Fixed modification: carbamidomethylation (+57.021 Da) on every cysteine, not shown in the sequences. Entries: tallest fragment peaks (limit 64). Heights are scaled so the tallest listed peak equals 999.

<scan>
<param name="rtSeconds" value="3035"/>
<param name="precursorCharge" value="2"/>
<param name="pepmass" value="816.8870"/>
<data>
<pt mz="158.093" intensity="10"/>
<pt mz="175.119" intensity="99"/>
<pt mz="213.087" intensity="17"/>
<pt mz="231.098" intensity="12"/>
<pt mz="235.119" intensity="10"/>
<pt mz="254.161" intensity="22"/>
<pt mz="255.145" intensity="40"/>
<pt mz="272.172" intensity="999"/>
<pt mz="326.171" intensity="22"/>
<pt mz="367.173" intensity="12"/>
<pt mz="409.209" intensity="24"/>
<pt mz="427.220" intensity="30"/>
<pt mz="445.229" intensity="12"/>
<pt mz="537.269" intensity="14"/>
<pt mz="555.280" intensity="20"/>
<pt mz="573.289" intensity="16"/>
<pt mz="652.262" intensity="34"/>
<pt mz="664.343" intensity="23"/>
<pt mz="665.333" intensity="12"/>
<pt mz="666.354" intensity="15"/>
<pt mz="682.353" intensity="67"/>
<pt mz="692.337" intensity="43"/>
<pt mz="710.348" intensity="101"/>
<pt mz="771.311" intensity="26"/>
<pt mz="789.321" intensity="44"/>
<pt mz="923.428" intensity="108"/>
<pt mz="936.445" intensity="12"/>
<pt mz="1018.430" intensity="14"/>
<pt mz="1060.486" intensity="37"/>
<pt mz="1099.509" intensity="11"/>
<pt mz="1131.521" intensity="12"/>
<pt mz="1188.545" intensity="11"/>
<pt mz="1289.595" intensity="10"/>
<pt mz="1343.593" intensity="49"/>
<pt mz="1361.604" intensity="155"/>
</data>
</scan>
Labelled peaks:
y1	175.119
y2	272.172
y7	923.428
y8	1060.486
y9	1188.545
y10	1289.595
b2	231.098
b4	445.229
b5	573.289
b6	710.348
b8	936.445
b9	1099.509
b11	1361.604
y1-NH3	158.093
y2-H2O	254.161
y2-NH3	255.145
b2-H2O	213.087
b3-H2O	326.171
b4-H2O	427.220
b5-H2O	555.280
b6-H2O	692.337
b11-H2O	1343.593
a6	682.353
int(HP)	235.119
int(TQH)	367.173
int(PEYFD)	652.262
ID: ETLTQHPEYFDPR
Certainty: 0.99
Not ruled out: none
Modifications: none; Calculated monoisotopic mass: 1631.7580 Da; Precursor mass error: +0.9 ppm; Share of listed intensity explained: 91%; Cleavages seen: 9 of 12; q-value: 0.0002; Species: Segatella baroniae; Precursor neutral mass: 1631.759 Da

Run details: Taxonomy: Segatella baroniae B14. Prevotella bryantii B14 was grown anaerobically with or without monensin (ethanol vehicle control) and sampled over 72 h for label-free proteomics. The design compares monensin-treated and control cultures across time points, with triplicate cultures. The sample: strain: B14; material: cells; medium: M2-B. The proteins had been digested by trypsin. Acquired on Q Exactive HF with HCD.